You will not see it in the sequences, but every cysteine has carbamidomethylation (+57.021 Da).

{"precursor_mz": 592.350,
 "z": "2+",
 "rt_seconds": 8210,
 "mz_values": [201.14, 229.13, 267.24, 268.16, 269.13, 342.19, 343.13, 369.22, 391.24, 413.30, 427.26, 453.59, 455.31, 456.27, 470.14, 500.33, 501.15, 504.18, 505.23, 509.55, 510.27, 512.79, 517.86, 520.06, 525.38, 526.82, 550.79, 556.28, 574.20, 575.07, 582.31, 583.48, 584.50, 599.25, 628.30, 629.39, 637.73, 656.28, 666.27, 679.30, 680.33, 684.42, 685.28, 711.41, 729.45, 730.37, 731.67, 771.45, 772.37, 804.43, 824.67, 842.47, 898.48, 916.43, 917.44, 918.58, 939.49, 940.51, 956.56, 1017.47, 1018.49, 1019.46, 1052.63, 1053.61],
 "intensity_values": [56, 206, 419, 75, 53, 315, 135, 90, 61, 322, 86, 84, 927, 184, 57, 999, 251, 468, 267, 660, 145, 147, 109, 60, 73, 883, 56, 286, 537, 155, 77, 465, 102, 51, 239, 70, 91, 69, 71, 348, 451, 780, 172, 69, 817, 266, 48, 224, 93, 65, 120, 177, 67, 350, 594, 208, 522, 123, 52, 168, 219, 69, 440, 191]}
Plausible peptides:
- DILLTQSPAIL, 99%
Modified residues: none; Calculated monoisotopic mass: 1182.6860 Da; Matched intensity: 52%; Bond coverage: 8 of 10; Measured neutral mass: 1182.685 Da
Assigned peaks: y4+ 413.30; y5+ 500.33; y6+ 628.30; y7+ 729.45; y8+ 842.47; b2+ 229.13; b3+ 342.19; b4+ 455.31; b5+ 556.28; b6+ 684.42; b7+ 771.45; b9+ 939.49; b10+ 1052.63; y7-H2O+ 711.41; b6-H2O+ 666.27; a2+ 201.14; a4+ 427.26; precursor-H2O++ 583.48; b4+ isotope 456.27; y5+ isotope 501.15; y6+ isotope 629.39; b6+ isotope 685.28; y7+ isotope 730.37; b7+ isotope 772.37; b9+ isotope 940.51; b10+ isotope 1053.61

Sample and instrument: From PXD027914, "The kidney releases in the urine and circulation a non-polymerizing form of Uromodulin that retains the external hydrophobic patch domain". Sample organism: Homo sapiens. Experimental condition: method: Orbitrap Fusion Lumos, chymotrypsin digest, CID. The digestion used chymotrypsin. The data were collected using CID fragmentation. The fragment scans are low resolution (about ±0.5 m/z).